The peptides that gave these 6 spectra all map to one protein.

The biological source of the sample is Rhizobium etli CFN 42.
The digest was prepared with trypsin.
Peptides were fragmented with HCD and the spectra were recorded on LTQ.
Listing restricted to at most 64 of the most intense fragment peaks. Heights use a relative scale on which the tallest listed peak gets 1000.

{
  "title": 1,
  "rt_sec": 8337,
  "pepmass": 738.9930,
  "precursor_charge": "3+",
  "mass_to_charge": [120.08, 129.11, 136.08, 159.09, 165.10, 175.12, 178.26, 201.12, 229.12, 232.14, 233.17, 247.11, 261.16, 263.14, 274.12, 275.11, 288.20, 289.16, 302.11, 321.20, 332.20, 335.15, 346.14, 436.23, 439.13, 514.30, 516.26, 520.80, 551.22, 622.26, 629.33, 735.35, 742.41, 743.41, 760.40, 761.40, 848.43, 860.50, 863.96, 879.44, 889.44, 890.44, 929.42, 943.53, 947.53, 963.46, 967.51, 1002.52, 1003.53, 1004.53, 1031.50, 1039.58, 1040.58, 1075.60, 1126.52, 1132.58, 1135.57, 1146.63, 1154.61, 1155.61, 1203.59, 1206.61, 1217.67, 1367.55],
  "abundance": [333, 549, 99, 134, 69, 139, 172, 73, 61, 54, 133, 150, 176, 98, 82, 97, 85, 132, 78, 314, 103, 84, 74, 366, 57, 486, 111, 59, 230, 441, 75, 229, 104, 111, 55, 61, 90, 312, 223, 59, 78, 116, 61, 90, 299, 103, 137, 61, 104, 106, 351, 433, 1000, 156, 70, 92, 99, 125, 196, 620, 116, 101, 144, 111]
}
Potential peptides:
1. VESGELDQAC(+57.02)YDLLASEC(+57.02)R, 0.99
Peaks accounted for:
136.08 imm. Y
175.12 y1
201.12 a2
229.12 b2
335.15 y2
551.22 y4
622.26 y5
735.35 y6
848.43 y7
929.42 b9
963.46 y8
1126.52 y9
1367.55 b12

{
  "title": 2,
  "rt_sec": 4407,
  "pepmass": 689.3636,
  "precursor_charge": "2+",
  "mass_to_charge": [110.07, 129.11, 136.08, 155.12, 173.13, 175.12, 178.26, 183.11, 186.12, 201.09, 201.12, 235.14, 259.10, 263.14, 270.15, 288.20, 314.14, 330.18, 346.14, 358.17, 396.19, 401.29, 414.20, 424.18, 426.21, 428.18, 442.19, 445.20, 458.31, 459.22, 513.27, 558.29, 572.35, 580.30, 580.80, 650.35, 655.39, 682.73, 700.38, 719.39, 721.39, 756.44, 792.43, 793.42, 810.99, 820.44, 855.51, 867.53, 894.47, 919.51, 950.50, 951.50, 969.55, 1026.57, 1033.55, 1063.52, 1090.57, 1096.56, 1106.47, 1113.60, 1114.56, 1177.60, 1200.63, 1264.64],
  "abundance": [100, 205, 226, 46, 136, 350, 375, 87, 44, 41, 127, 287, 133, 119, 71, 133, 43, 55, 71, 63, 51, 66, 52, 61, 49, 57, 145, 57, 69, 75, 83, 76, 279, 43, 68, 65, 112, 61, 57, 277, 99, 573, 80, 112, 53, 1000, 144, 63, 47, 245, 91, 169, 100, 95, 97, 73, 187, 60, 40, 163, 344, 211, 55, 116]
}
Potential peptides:
1. LSSGNVTM(+15.99)GNIIR, 0.99
Peaks accounted for:
173.13 a2
175.12 y1
183.11 b2-H2O
201.12 b2
259.10 internal SGN
270.15 b3-H2O
288.20 y2
346.14 internal SSGN
358.17 internal SGNV
401.29 y3
442.19 b5-NH3
459.22 b5
558.29 b6
572.35 y5
580.30 y11-H2O^2+
580.80 y11-NH3^2+
655.39 y6-CH4SO
719.39 y6
756.44 y7-CH4SO
820.44 y7
855.51 y8-CH4SO
919.51 y8
969.55 y9-CH4SO
1026.57 y10-CH4SO
1033.55 y9
1090.57 y10
1113.60 y11-CH4SO
1177.60 y11
1200.63 y12-CH4SO
1264.64 y12

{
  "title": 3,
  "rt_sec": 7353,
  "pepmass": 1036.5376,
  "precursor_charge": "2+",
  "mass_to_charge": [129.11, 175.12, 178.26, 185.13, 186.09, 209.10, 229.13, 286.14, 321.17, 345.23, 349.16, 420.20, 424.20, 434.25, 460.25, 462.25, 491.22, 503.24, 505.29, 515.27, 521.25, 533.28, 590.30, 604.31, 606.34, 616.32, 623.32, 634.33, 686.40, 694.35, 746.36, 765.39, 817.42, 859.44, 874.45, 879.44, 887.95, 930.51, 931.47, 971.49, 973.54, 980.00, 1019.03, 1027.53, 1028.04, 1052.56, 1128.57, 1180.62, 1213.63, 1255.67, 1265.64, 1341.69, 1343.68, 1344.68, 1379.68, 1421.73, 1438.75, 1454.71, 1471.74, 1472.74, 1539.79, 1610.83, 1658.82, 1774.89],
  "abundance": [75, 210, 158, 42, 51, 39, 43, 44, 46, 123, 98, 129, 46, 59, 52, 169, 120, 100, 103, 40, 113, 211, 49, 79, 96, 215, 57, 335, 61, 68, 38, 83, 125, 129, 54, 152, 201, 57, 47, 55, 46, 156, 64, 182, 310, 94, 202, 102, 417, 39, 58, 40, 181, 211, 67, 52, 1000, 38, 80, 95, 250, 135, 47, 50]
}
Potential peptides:
1. LPGGHATPQPWINVISNDR, 0.99
Peaks accounted for:
175.12 y1
209.10 internal HA
349.16 internal PGGH
420.20 internal PGGHA
434.25 a5
462.25 b5
491.22 y4
505.29 a6
515.27 b6-H2O
521.25 internal PGGHAT
533.28 b6
604.31 y5
606.34 a7
616.32 b7-H2O
634.33 b7
817.42 y7
859.44 b9
874.45 y15^2+
930.51 y8
931.47 y17^2+
971.49 y18-NH3^2+
980.00 y18^2+
1027.53 prec-H2O^2+
1028.04 prec-NH3^2+
1213.63 y10
1255.67 b12
1341.69 y11
1421.73 y12-NH3
1438.75 y12
1539.79 y13
1610.83 y14
Probable co-eluting peptide: AIIPANINHPESEPMIIGR (2+, m/z 1036.55): b2 185.13, y3 345.23, y6 686.40, y10 1128.57, y11 1265.64, y12 1379.68, y16 1774.89

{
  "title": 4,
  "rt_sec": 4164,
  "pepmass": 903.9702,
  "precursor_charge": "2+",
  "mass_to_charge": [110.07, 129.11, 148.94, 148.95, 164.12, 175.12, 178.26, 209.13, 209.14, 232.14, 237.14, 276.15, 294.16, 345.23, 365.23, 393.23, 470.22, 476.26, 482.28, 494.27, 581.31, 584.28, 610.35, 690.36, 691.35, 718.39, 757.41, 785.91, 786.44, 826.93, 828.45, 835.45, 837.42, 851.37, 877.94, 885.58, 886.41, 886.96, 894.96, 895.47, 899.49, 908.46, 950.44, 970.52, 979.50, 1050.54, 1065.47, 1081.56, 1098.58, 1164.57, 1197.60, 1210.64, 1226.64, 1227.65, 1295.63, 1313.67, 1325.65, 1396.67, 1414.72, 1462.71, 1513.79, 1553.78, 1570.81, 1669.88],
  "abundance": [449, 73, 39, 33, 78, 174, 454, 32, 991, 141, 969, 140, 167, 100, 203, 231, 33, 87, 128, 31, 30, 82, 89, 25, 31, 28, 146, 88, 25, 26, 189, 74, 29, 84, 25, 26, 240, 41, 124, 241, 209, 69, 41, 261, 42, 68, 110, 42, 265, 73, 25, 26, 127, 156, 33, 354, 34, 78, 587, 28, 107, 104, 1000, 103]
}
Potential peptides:
1. HVGVTSQQAAAFQHLGR, 0.99
Peaks accounted for:
110.07 imm. H
175.12 y1
209.14 a2
232.14 y2
237.14 b2
276.15 b3-H2O
294.16 b3
345.23 y3
365.23 a4
393.23 b4
476.26 b5-H2O
482.28 y4
494.27 b5
581.31 b6
610.35 y5
691.35 b7-H2O
757.41 y6
785.91 y15^2+
826.93 y16-NH3^2+
828.45 y7
835.45 y16^2+
837.42 b8
895.47 prec-NH3^2+
899.49 y8
908.46 b9
970.52 y9
979.50 b10
1050.54 b11
1081.56 y10-NH3
1098.58 y10
1197.60 b12
1226.64 y11
1227.65 y11 isotope
1313.67 y12
1325.65 b13
1414.72 y13
1462.71 b14
1513.79 y14
1553.78 y15-NH3
1570.81 y15
1669.88 y16

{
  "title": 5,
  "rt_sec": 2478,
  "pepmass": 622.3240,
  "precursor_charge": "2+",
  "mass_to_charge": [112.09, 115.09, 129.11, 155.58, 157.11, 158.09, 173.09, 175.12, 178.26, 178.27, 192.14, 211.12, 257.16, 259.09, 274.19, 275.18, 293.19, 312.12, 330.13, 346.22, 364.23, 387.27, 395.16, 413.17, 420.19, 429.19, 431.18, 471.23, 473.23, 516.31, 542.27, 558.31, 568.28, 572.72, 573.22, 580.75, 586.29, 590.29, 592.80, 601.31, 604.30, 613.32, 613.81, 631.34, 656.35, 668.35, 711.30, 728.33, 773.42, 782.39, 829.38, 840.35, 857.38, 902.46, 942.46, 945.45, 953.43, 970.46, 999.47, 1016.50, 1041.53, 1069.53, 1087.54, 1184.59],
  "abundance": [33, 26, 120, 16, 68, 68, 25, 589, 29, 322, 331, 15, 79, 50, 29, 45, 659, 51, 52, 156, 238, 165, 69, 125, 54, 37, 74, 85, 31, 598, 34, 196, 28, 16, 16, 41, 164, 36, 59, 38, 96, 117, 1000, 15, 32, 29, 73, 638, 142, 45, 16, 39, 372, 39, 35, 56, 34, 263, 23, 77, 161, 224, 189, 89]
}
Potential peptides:
1. RANEAADELVR, 0.99
Peaks accounted for:
112.09 imm. R-NH3
157.11 y1-H2O
158.09 y1-NH3
175.12 y1
211.12 b2-NH3
257.16 y2-NH3
274.19 y2
387.27 y3
420.19 b8-H2O^2+
429.19 b8^2+
471.23 b4
516.31 y4
542.27 b5
613.32 prec-H2O^2+
613.81 prec-NH3^2+
631.34 y5
711.30 b7-NH3
728.33 b7
773.42 y7
829.38 a8
840.35 b8-NH3
857.38 b8
902.46 y8
942.46 a9
953.43 b9-NH3
970.46 b9
999.47 y9-NH3
1016.50 y9
1041.53 a10
1069.53 b10
1087.54 y10

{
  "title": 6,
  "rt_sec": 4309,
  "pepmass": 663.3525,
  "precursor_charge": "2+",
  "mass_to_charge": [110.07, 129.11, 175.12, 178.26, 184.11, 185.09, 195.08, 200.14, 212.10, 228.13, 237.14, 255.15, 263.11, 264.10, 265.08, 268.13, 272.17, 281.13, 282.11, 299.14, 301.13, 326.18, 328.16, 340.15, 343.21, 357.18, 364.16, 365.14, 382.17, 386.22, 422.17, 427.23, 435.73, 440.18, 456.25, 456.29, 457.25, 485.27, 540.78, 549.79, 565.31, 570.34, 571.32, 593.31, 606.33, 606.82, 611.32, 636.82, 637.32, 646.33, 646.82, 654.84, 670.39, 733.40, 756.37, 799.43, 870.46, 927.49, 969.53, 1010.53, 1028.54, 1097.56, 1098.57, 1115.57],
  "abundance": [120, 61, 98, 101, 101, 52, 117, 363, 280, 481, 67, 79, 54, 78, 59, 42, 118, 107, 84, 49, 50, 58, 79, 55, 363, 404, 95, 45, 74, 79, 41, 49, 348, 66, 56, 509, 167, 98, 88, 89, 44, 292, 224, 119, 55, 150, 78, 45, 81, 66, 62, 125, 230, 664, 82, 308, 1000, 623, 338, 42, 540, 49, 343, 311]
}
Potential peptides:
1. NLEVHYLANPR, 0.99
Peaks accounted for:
110.07 imm. H
175.12 y1
200.14 a2
228.13 b2
237.14 internal VH
255.15 y2-NH3
272.17 y2
301.13 internal HY
340.15 b3-NH3
357.18 b3
386.22 y3
435.73 y7^2+
456.25 b4
457.25 y4
485.27 y8^2+
540.78 y9-H2O^2+
549.79 y9^2+
565.31 a5
570.34 y5
593.31 b5
606.33 y10^2+
654.84 prec-NH3^2+
733.40 y6
756.37 b6
870.46 y7
969.53 y8
1098.57 y9
Probable co-eluting peptide: NPSTGAEVDIPAR (2+, m/z 663.84): b2 212.10, b3 299.14, y3 343.21, y4 456.29, y5 571.32, y6 670.39, y7 799.43, y9 927.49, y10 1028.54, y11 1115.57

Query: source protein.
Beta-1,2-glucan production associated transmembrane protein (ndvB, Q2K345).